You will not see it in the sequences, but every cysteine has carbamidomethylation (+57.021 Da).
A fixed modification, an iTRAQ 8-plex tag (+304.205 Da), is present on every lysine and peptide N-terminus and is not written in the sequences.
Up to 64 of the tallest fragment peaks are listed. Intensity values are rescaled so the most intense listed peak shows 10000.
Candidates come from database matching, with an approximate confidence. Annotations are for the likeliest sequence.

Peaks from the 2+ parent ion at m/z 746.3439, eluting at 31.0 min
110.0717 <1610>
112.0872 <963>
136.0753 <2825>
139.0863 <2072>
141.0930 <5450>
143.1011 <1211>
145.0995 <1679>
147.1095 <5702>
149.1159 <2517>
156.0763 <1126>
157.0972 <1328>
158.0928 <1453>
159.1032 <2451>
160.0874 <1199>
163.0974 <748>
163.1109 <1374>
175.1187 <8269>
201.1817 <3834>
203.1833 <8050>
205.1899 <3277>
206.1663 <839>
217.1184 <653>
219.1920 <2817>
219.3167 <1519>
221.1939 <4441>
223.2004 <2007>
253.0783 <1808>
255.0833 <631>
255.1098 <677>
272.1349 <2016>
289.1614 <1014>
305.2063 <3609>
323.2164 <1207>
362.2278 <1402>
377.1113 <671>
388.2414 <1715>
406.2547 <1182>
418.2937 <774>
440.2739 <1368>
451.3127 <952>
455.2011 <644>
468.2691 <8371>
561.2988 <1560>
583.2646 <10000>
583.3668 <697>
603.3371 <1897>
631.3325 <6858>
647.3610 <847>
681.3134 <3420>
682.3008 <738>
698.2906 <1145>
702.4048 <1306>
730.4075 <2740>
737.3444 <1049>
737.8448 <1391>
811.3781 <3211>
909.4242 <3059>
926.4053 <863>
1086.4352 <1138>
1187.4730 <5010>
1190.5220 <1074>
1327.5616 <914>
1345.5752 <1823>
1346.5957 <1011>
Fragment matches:
ion	m/z
y1	175.1187
y2	289.1614
y4	583.2646
y5	698.2906
y6	811.3781
y7	926.4053
y8	1086.4352
b1	406.2547
b3	681.3134
b5	909.4242
y1-NH3	158.0928
y2-NH3	272.1349
precursor-H2O++	737.3444
precursor-NH3++	737.8448
imm R-NH3	112.0872
imm Y	136.0753
Call: TCDIDYMNR
Probability: 0.99
Modifications: only the fixed ones; Formula: C54[13C]7H98N17[15N]O21S2; Calculated monoisotopic mass: 1490.6801 Da; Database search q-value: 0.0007; Species: Penaeus vannamei; Measured neutral mass: 1490.673 Da; Order not shown by the fragments: Y6-M7

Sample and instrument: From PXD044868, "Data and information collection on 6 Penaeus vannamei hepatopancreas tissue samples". The analysed material came from Penaeus vannamei. Sample details: material: hepatopancreas; treatment: white spot syndrome virus infection; time: 12 h post infection. Protein digestion was performed with trypsin. Analysis was carried out on Q Exactive HF.